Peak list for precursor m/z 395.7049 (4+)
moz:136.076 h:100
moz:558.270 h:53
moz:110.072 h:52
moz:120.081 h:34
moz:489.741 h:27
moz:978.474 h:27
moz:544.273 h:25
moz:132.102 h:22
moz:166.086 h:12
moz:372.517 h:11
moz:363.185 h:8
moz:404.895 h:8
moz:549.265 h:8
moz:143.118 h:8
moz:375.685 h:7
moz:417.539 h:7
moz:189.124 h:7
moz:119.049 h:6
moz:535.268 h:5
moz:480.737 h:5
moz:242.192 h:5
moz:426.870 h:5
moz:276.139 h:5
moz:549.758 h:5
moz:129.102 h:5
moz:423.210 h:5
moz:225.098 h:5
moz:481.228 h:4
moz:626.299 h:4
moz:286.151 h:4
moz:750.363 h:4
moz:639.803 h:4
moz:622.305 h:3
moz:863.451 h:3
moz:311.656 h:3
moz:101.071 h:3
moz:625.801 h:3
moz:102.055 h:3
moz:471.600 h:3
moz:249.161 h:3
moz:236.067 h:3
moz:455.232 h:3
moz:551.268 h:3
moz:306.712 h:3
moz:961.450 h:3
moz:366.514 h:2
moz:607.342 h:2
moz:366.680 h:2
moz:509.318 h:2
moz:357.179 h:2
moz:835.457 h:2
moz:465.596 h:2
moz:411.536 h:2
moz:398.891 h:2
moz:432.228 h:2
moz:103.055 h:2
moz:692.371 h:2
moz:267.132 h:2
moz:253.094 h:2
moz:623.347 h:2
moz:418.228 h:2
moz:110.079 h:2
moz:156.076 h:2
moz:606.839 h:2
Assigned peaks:
mz,ion
132.102,y_1
189.124,y_2
286.151,b_2
423.210,b_3
551.268,b_4
276.139,b_4^2+
622.305,b_5
311.656,b_5^2+
750.363,b_6
375.685,b_6^2+
863.451,b_7
432.228,b_7^2+
978.474,b_8
489.741,b_8^2+
558.270,b_9^2+
372.517,b_9^3+
639.803,b_10^2+
426.870,b_10^3+
267.132,b_4-H2O^2+
366.680,b_6-H2O^2+
961.450,b_8-NH3
480.737,b_8-H2O^2+
481.228,b_8-NH3^2+
549.265,b_9-H2O^2+
549.758,b_9-NH3^2+
102.055,a_1
835.457,a_7
225.098,internal-DH-CO
253.094,internal-DH
357.179,internal-QID
101.071,imm. Q
110.072,imm. H
136.076,imm. Y
Proposed peptides:
* ERHQAQIDHYLGL | confident, 99%
Modifications: none | Chemical formula: C69H106N22O21 | Mass error: +0.1 ppm | Bonds covered: 11 of 12 | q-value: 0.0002 | From protein: Reticulon-4 (RTN4, Q9NQC3) | Species: Homo sapiens | Measured neutral mass: 1578.790 Da | Order not fixed by the main ion series: E1-R2

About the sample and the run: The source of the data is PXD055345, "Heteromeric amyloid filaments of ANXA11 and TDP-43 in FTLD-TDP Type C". The sample is from Homo sapiens. Recorded for this sample: material: prefrontal cortex, sarkosyl-insoluble filament extract; clinical group: FTLD-TDP type C; extract: sarkosyl-insoluble, chymotrypsin digest; fraction: 3. The proteins had been digested by chymotrypsin. Mass spectrometer Q Exactive Plus, fragmentation HCD.